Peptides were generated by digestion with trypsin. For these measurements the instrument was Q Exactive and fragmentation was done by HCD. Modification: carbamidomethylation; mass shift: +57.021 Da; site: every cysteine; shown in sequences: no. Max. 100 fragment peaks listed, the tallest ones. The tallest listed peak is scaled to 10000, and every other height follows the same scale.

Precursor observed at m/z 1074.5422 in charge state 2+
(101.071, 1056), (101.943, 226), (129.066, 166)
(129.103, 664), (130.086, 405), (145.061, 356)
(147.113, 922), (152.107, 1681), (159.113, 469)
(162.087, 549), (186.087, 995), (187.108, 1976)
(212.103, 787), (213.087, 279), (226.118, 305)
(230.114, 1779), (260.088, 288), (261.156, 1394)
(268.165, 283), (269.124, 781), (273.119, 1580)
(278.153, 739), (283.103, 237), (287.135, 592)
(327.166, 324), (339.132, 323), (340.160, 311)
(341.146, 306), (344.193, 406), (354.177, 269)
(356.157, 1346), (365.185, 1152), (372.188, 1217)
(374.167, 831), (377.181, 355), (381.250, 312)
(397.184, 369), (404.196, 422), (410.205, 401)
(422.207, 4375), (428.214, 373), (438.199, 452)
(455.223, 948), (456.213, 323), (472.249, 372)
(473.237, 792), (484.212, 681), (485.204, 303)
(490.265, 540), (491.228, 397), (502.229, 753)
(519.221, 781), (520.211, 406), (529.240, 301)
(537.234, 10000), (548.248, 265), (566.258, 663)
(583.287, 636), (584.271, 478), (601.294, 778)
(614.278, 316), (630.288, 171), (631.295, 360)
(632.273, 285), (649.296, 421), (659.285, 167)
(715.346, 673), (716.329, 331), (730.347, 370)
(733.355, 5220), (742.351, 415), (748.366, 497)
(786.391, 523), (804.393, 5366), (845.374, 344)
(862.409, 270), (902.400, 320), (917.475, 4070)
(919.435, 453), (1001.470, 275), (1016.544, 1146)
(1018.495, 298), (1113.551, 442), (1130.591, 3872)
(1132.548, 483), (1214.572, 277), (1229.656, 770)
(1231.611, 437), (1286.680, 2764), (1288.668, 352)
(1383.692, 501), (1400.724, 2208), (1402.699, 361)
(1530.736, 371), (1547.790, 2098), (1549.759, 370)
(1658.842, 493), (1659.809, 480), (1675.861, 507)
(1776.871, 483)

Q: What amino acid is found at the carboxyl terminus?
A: K, lysine.

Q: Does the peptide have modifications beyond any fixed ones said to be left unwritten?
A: Yes. Present: crotonylation on K15.

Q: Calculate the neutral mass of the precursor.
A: The m/z less the proton mass (1.00728), all multiplied by 2, is 2147.070 Da.

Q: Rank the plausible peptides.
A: VSGQTQFNGVNVLAK[Crotonyl]DGSMK
P(correct): 0.99

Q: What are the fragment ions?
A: Imm-Q (101.071), y_1-H2O (129.103), y_1-NH3 (130.086), internal SG (145.061), y_1 (147.113), a_2 (159.113), internal GQ (186.087), b_2 (187.108), internal QT-H2O (212.103), b_3-H2O (226.118), internal QT (230.114), internal DGS (260.088), internal AK[Crotonyl] (268.165), internal GQT-H2O (269.124), internal SGQ (273.119), y_2 (278.153), internal GQT (287.135), a_4 (344.193), b_4-H2O (354.177), y_3 (365.185), b_4 (372.188), internal SGQT (374.167), internal TQF (377.181), internal LAK[Crotonyl] (381.250), y_4-H2O (404.196), y_4 (422.207), b_5-H2O (455.223), b_5-NH3 (456.213), b_5 (473.237), internal TQFN (491.228), y_5-H2O (519.221), y_5-NH3 (520.211), y_5 (537.234), b_6-H2O (583.287), b_6-NH3 (584.271), b_6 (601.294), y_6-H2O (715.346), y_6-NH3 (716.329), b_7-H2O (730.347), y_6 (733.355), b_7 (748.366), y_7 (804.393), b_8-NH3 (845.374), b_8 (862.409), b_9-NH3 (902.400), y_8 (917.475), b_9 (919.435), y_9 (1016.544), b_10 (1018.495), y_10-NH3 (1113.551), y_10 (1130.591), b_11 (1132.548), b_12-NH3 (1214.572), y_11 (1229.656), b_12 (1231.611), y_12 (1286.680), y_13-NH3 (1383.692), y_13 (1400.724), y_14 (1547.790), y_15 (1675.861)